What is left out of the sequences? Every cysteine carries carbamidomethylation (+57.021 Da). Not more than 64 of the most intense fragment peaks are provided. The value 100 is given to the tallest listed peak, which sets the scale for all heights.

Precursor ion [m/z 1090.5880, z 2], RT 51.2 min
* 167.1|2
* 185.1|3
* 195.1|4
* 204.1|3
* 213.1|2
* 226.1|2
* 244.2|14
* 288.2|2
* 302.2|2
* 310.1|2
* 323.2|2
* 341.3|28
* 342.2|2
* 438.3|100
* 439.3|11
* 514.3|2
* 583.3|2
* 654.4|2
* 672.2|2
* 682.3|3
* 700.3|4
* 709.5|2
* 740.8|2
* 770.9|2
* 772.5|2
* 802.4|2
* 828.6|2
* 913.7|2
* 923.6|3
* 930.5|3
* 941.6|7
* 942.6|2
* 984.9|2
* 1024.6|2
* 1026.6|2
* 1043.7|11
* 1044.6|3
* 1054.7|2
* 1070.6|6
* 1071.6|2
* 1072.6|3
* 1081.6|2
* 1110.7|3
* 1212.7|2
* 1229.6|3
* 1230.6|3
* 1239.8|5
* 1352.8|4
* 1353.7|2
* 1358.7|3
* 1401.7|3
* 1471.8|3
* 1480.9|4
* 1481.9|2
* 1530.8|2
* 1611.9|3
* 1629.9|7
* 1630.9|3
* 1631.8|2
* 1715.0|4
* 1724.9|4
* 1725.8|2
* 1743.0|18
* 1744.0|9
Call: VLEGDSVKLECQISAIPPPK (prob. 99%)
Mods: only the fixed ones
Formula: C96H162N24O31S
Monoisotopic mass: 2179.1559 Da
Mass error: +2.6 ppm
Explained intensity: 81%
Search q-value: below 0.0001
Species: Homo sapiens
Neutral mass: 2179.161 Da
Peak labels: y2 at 244.2 | y3 at 341.3 | y4 at 438.3 | y7 at 709.5 | y10 at 1110.7 | y11 at 1239.8 | y12 at 1352.8 | y13 at 1480.9 | b2 at 213.1 | b5 at 514.3 | b7 at 700.3 | b9 at 941.6 | b10 at 1070.6 | b11 at 1230.6 | b12 at 1358.7 | b13 at 1471.8 | b15 at 1629.9 | b16 at 1743.0 | y2-H2O at 226.1 | b2-H2O at 195.1 | b7-H2O at 682.3 | b9-H2O at 923.6 | b11-H2O at 1212.7 | b15-H2O at 1611.9 | b16-H2O at 1724.9 | a2 at 185.1 | a9 at 913.7 | a14 at 1530.8 | a16 at 1715.0 | y4 isotope at 439.3 | b9 isotope at 942.6 | b10 isotope at 1071.6 | y12 isotope at 1353.7 | y13 isotope at 1481.9 | b15 isotope at 1630.9 | b16-H2O isotope at 1725.8 | b16 isotope at 1744.0

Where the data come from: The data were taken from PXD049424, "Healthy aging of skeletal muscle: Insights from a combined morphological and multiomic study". Sample: Homo sapiens. Conditions of this sample: material: skeletal muscle biopsy; clinical group: healthy (no neuromuscular disorder); extract: whole tissue protein lysate, tryptic digest. Cleavage enzyme: trypsin. Mass spectrometer Orbitrap Fusion Lumos, fragmentation HCD. The fragment scans are low resolution (about ±0.5 m/z).